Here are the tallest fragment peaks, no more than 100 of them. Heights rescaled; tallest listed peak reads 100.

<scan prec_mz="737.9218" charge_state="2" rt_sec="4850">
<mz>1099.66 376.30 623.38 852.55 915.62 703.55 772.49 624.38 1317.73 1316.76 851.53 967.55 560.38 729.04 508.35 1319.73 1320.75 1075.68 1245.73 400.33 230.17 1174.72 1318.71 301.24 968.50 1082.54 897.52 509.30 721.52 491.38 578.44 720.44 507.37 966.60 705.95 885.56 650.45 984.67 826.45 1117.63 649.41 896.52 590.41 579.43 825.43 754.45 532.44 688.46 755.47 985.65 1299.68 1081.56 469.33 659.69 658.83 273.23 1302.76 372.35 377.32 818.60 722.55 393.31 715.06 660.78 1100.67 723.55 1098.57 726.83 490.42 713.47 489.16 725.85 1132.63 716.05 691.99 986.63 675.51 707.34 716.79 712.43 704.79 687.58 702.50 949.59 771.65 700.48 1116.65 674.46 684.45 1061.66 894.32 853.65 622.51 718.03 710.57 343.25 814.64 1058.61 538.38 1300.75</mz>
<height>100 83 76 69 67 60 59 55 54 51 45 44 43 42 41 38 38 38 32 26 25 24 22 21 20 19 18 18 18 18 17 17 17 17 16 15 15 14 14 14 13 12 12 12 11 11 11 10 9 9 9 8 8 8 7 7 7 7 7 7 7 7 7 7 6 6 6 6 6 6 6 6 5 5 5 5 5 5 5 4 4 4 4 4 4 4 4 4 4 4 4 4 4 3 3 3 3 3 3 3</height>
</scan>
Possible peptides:
1. (+229.16)-AVC(+57.02)PDLVDK(+229.16), probability 0.99
Error: +1.6 ppm
Matched intensity: 41%
Bonds covered: 8 of 8
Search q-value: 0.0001
Protein match: Death effector domain-containing protein (DEDD, O75618)
Precursor neutral mass: 1473.829 Da
Fragment assignments:
y1	376.30
y2	491.38
y3	590.41
y4	703.55
y5	818.60
y6	915.62
y7	1075.68
y7++	538.38
y8	1174.72
b1	301.24
b2	400.33
b3	560.38
b5	772.49
b6	885.56
b7	984.67
b8	1099.66
y6-H2O	897.52
y7-NH3	1058.61
b5-H2O	754.45
b7-H2O	966.60
b8-H2O	1081.56
a1	273.23
a2	372.35
a3	532.44
p-H2O++	729.04
y1 13C	377.32
b7 13C	985.65
b8 13C	1100.67

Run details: Sample origin: Homo sapiens. The sample: run type: fraction series; strain: Jurkat; material: cells; health: T-cell acute lymphoblastic leukemia cell line; time: 4 hours; tmt channels: vehicle (DMSO) x3, ALV1 1 µM, ALV2 1 µM; fraction: 14. Protein digestion was performed with trypsin. Instrument: Orbitrap Fusion Lumos, CID. Fragments were measured at unit resolution, so match them within 0.5 m/z.